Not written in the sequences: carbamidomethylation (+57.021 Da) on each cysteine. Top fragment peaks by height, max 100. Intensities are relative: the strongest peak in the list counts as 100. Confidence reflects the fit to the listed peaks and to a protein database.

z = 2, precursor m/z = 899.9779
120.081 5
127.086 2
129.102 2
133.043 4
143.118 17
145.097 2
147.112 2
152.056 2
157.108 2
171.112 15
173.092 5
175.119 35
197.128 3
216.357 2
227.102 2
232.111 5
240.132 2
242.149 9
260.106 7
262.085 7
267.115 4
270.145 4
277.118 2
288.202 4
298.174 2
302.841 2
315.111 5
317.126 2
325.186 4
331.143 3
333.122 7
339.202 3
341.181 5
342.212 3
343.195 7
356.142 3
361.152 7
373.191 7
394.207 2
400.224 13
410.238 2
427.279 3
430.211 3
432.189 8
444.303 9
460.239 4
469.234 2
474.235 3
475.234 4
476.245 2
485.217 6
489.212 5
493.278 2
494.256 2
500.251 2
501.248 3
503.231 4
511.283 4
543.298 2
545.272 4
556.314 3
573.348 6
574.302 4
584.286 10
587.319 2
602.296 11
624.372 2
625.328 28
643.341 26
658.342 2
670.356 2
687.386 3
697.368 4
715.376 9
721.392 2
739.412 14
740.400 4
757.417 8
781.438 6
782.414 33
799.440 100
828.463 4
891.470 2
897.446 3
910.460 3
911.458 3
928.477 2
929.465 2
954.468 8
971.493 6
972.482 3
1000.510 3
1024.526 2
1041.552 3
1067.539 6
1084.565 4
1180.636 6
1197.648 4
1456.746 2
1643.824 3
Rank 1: GIATCVLLGDPEEIRR
Est. probability: 99%
Modifications: only the fixed ones; Elemental formula: C76H131N23O25S; Mass error: +0.3 ppm; Explained intensity: 70%; Cleavages seen: 11 of 15; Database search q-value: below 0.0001
Interpreted peaks:
* 133.04 = immonium C(cam)
* 143.12 = a2
* 145.10 = internal-AT-CO
* 157.11 = y1-H2O
* 171.11 = b2
* 173.09 = internal-AT
* 175.12 = y1
* 227.10 = internal-PE
* 232.11 = internal-CV-CO
* 242.15 = b3
* 260.11 = internal-CV
* 262.09 = internal-TC
* 315.11 = internal-ATC-H2O
* 325.19 = b4-H2O
* 333.12 = internal-ATC
* 343.20 = b4
* 356.14 = internal-PEE
* 361.15 = internal-TCV
* 373.19 = internal-CVL
* 427.28 = y3-NH3
* 432.19 = internal-ATCV
* 444.30 = y3
* 474.24 = internal-TCVL
* 475.23 = a5
* 485.22 = b5-H2O
* 503.23 = b5
* 556.31 = y4-NH3
* 573.35 = y4
* 574.30 = a6
* 584.29 = b6-H2O
* 602.30 = b6
* 625.33 = internal-PEEIR
* 687.39 = a7
* 697.37 = b7-H2O
* 715.38 = b7
* 781.44 = y6-H2O
* 782.41 = y6-NH3
* 799.44 = y6
* 828.46 = b8
* 891.47 = precursor-NH3++
* 897.45 = y7-NH3
* 954.47 = y8-NH3
* 971.49 = y8
* 1000.51 = b10
* 1067.54 = y9-NH3
* 1084.57 = y9
* 1180.64 = y10-NH3
* 1197.65 = y10
* 1456.75 = y12

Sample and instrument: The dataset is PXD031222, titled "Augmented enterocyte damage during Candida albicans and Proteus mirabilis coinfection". Species listed for the study: Candida albicans and Proteus mirabilis HI4320. Proteolytic enzyme: trypsin. What were the spectra measured on? Q Exactive HF.